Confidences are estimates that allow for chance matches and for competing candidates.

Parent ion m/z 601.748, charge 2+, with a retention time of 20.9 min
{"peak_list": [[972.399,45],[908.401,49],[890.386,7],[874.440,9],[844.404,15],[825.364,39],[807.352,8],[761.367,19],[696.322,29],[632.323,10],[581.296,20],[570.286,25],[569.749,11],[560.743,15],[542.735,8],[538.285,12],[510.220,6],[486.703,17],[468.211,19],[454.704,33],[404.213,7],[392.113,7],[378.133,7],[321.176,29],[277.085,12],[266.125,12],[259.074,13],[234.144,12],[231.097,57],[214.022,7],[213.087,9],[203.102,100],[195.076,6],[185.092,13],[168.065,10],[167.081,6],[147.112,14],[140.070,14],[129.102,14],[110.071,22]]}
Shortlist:
#1 TEM(ox)EDLM(ox)SSK (confidence 99%)
Chemical formula: C46H79N11O22S2 | Backbone bonds with an ion: 8 of 9 | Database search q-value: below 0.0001 | Taxon: Mus musculus | Precursor neutral mass: 1201.481 Da | Residues whose order the peaks leave open: T1-E2
Ion assignments:
203.102 → a2+
231.097 → b2+
908.401 → y8-CH4SO+
972.399 → y8+
825.364 → y7+
454.704 → y8-CH4SO++
321.176 → y3+
696.322 → y6+
581.296 → y5+
468.211 → y4+
761.367 → y7-CH4SO+
486.703 → y8++
147.112 → y1+
129.102 → y1-H2O+
259.074 → int EM(ox)-H2O
234.144 → y2+
277.085 → int EM(ox)
569.749 → p-CH4SO++
632.323 → y6-CH4SO+
213.087 → b2-H2O+
807.352 → y7-H2O+
378.133 → b3+
392.113 → int M(ox)ED
404.213 → y4-CH4SO+

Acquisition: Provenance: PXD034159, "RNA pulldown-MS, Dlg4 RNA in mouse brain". Species: Mus musculus. Recorded for this sample: material: brain lysate; extract: RNA pulldown eluate (biotin elution). Protease used: trypsin. The instrument was Q Exactive HF.